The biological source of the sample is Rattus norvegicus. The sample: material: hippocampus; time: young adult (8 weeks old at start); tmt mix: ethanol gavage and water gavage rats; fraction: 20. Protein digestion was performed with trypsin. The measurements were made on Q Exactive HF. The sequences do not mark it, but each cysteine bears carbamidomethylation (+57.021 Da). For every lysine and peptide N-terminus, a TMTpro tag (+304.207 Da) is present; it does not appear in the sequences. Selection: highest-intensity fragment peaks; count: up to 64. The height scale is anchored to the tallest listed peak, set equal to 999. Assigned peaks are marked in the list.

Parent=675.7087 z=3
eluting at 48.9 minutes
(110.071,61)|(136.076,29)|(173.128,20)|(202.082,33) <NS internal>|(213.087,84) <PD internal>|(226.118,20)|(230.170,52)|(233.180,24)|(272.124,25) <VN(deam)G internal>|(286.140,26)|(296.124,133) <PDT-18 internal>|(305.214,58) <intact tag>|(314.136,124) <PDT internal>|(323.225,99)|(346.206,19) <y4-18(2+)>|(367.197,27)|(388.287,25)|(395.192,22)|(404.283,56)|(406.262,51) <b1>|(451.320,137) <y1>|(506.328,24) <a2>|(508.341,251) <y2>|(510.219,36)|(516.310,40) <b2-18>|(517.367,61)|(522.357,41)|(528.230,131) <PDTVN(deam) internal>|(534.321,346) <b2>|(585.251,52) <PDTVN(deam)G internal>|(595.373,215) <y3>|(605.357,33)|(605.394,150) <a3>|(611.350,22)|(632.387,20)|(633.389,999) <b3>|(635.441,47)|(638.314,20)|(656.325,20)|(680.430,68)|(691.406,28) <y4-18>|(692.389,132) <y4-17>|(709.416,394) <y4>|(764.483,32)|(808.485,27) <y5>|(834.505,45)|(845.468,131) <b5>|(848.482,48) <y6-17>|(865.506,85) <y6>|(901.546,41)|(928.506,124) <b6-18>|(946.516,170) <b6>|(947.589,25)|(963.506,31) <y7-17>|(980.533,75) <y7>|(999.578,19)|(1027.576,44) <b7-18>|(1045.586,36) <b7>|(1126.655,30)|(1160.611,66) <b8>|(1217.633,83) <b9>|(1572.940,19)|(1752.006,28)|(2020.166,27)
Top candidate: TQVPDTVN(deam)GVNSGK
Match confidence: 0.99
Elemental formula: C74[13C]14H147N19[15N]4O30 | Precursor mass error: +0.4 ppm | Backbone bonds with an ion: 12 of 13 | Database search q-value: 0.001 | Protein match: Ras-related protein Rab-27B (Rab27b, Q99P74) | Position in protein: 192-205 | Organism: Rattus norvegicus | Order not shown by the fragments: P4-D5